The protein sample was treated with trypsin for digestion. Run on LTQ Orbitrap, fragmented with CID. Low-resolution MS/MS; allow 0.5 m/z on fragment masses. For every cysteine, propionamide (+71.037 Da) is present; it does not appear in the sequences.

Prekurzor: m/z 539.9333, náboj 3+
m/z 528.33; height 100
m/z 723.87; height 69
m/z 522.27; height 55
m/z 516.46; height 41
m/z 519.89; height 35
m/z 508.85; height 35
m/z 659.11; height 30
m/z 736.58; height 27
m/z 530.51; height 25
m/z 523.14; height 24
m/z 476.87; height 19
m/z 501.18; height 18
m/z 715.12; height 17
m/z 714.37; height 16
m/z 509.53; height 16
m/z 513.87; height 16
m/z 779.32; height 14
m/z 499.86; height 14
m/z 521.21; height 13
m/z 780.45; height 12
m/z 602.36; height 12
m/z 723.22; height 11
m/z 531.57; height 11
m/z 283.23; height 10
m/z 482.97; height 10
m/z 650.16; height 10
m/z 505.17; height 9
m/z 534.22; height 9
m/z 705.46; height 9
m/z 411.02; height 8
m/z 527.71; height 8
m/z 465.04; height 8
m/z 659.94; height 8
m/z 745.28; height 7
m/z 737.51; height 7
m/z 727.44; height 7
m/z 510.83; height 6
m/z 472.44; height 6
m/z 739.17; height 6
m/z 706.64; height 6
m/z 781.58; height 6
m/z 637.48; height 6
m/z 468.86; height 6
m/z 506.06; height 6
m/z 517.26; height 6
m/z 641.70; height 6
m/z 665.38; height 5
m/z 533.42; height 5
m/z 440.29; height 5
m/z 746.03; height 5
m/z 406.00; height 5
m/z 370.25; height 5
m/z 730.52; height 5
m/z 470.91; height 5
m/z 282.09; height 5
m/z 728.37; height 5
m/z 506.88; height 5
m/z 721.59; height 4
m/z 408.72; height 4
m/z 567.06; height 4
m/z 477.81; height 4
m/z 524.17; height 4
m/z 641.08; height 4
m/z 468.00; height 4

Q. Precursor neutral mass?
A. 1616.778 Da, which is the difference m/z − 1.00728 multiplied by 3.

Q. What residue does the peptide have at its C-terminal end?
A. K, that is, lysine.

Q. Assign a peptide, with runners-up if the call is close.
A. ATEGKDHVDKNFEK, probability 99%

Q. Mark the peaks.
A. 665.38 = y5, 508.85 = y8++ +HVD, 659.11 = y11++ +GKD, 723.22 = y12++ +E, 516.46 = y13+++ +T, 602.36 = b6, 736.58 = b13++, 534.22 = p-H2O+++

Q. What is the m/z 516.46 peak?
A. Identity of m/z 516.46: y13+++ - the last 13 residues (TEGKDHVDKNFEK), charge 3+.